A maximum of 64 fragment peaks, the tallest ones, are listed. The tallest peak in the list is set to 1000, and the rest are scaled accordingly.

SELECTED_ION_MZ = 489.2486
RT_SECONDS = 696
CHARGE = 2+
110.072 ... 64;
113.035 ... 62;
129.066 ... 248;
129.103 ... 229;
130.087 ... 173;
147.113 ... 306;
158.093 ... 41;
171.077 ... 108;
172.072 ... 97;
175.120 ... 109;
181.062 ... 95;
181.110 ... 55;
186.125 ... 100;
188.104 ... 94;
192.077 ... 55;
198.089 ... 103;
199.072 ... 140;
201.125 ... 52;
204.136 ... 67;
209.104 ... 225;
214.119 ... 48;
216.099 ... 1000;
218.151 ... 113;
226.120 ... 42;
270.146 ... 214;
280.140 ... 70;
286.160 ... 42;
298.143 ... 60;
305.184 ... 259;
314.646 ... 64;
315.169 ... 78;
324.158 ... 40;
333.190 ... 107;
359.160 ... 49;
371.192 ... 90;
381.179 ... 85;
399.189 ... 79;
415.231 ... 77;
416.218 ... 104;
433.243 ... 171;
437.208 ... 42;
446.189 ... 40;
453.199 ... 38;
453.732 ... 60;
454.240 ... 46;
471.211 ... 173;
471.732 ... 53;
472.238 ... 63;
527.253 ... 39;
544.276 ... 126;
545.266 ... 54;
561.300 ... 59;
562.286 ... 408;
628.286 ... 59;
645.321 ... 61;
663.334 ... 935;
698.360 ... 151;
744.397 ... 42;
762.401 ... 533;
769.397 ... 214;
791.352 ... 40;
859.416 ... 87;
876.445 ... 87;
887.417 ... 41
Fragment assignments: 147.113 [y1 +K], 218.151 [y2 +A], 305.184 [y3 +S], 433.243 [y4 +Q], 562.286 [y5 +E], 663.334 [y6 +T], 762.401 [y7 +V], 876.445 [y8 +N], 216.099 [b2 +TN], 315.169 [b3 +V], 416.218 [b4 +T], 129.103 [y1-18], 130.087 [y1-17], 201.125 [y2-17], 415.231 [y4-18], 544.276 [y5-18], 645.321 [y6-18], 744.397 [y7-18], 859.416 [y8-17], 198.089 [b2-18], 199.072 [b2-17], 298.143 [b3-17], 399.189 [b4-17], 527.253 [b5-18], 188.104 [a2], 186.125 [internal-NV-28], 214.119 [internal-NV], 359.160 [internal-TEQ], 446.189 [internal-TEQS]
Best candidate: TNVTEQSAK (almost certain)
Mods: none
Formula: C39H68N12O17
Theoretical neutral mass: 976.4825 Da
Precursor error: +0.1 ppm
Share of listed intensity explained: 65%
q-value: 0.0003
Protein: RE33833p (RpL7-like, Q8SYU2)
Residues: 80-88
Taxon: Drosophila melanogaster
Residues whose order the peaks leave open: none

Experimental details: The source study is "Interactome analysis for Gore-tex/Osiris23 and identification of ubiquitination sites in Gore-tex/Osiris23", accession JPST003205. The origin of the sample is Drosophila melanogaster. Sample conditions: strain: Schneider 2 (S2) cells; material: cultured cells; medium: Sf-900II serum-free medium. The protease used was trypsin.